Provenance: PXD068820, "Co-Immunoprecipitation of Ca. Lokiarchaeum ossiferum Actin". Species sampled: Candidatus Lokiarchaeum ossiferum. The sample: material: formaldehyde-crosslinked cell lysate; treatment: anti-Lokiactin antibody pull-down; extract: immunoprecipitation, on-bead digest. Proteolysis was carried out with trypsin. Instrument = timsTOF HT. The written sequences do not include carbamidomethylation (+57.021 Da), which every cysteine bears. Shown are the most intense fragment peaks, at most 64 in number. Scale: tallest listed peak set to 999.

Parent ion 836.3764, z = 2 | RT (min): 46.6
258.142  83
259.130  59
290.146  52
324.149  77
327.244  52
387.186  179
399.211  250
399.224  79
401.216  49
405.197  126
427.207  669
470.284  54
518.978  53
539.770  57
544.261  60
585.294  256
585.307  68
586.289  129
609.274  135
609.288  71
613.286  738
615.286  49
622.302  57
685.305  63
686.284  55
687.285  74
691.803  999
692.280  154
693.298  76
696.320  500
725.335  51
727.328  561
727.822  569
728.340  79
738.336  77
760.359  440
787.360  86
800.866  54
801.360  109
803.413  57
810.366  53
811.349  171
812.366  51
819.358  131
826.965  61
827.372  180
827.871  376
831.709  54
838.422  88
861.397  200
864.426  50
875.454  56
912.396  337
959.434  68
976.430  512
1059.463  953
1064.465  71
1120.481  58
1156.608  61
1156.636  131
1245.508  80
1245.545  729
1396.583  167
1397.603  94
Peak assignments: 258.142 = y2-18 | 259.130 = y2-17 | 290.146 = b3 | 387.186 = y3-18 | 399.211 = a4 | 405.197 = y3 | 427.207 = b4 | 585.294 = a5 | 609.288 = y5 | 613.286 = b5 | 691.803 = y11^2 | 696.320 = y6 | 727.328 = y12^2 | 760.359 = b6 | 800.866 = y13^2 | 811.349 = y7 | 827.372 = precursor-18^2 | 827.871 = precursor-17^2 | 861.397 = b7 | 912.396 = y8 | 976.430 = b8 | 1059.463 = y9 | 1120.481 = b10 | 1245.545 = y10 | 1396.583 = b12
Possible peptides: {"AFAHWFTDSGFEEK": 0.99}
PTMs: none
Share of listed intensity explained: 72%
Bonds covered: 12 of 13
From protein: Tubulin-like protein CetZ (NEF87_000710, A0ABY6HLN7)
Neutral mass: 1670.738 Da